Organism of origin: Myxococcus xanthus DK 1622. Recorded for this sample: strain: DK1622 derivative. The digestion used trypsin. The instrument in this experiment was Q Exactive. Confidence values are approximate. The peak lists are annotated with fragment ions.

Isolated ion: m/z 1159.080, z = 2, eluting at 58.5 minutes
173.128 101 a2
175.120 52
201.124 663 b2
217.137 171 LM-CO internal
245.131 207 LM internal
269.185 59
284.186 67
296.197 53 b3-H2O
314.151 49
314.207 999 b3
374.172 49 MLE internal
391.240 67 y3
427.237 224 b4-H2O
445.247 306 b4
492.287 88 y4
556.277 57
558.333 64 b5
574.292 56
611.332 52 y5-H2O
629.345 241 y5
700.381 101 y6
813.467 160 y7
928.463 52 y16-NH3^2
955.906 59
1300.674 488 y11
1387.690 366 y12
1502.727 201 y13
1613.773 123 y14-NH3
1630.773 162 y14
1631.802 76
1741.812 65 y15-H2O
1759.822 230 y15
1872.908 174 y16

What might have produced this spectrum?
* SLLMLEQDSPNFELAHTMLK [0.99]

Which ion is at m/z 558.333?
The ion observed at m/z 558.333 is b5. It represents the first 5 residues (SLLML), charge 1+.

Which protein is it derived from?
Tetratricopeptide repeat protein (MXAN_5319, Q1D1K3), residues 525 to 544.

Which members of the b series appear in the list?
b2, b3, b4 and b5.

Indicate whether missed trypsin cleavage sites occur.
There are none.